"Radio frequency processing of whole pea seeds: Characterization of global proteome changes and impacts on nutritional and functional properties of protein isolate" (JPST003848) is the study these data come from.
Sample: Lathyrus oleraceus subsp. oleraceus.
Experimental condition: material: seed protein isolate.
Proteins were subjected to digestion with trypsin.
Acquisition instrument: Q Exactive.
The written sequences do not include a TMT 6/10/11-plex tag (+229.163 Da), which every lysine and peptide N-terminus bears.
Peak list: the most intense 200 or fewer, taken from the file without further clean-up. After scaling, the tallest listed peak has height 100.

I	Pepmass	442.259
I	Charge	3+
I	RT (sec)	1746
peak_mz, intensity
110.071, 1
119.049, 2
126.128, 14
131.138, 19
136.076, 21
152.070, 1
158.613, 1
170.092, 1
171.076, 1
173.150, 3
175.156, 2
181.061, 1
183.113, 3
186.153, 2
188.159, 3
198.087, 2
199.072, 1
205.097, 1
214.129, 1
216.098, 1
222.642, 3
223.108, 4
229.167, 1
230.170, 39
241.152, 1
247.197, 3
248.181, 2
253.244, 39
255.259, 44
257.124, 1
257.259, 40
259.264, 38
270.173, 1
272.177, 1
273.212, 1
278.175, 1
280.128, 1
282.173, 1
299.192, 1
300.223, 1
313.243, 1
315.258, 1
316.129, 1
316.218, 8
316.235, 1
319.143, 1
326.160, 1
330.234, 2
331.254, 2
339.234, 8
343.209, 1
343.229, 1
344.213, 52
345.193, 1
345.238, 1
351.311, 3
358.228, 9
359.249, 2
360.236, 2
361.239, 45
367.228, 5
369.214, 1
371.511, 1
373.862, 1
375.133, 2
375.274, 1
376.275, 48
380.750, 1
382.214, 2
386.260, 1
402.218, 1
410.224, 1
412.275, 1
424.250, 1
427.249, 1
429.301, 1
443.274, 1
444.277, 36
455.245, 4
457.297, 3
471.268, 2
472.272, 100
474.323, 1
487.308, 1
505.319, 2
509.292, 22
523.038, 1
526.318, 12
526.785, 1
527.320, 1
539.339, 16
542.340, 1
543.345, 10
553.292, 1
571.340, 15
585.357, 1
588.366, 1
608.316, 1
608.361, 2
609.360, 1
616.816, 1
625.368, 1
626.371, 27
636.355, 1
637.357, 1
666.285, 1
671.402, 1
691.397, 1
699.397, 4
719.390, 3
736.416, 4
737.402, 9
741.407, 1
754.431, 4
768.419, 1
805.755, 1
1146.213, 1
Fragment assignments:
| m/z | ion |
|---|---|
| 376.28 | y1 +K |
| 539.34 | y2 +Y |
| 270.17 | y2^2 |
| 626.37 | y3 +S |
| 754.43 | y4 +Q |
| 427.25 | y5^2 +V |
| 344.21 | b1 +N |
| 472.27 | b2 +Q |
| 571.34 | b3 +V |
| 699.40 | b4 +Q |
| 359.25 | y1-NH3 |
| 608.36 | y3-H2O |
| 736.42 | y4-H2O |
| 737.40 | y4-NH3 |
| 455.25 | b2-NH3 |
| 768.42 | b5-H2O |
| 316.22 | a1 |
| 444.28 | a2 |
| 543.35 | a3 |
| 671.40 | a4 |
| 198.09 | int(QS-H2O) |
| 216.10 | int(QS) |
| 136.08 | imm Y |
| 230.17 | tag ion |
| 126.13 | reporter |
| 131.14 | reporter |
| 609.36 | y3-H2O+i |
Peptide candidates:
1) NQVQSYK: 99%
Mods: only the fixed ones | Monoisotopic mass: 1323.7552 Da | Matched intensity: 55% | Observed mass: 1323.755 Da | Residues the ladder does not order: none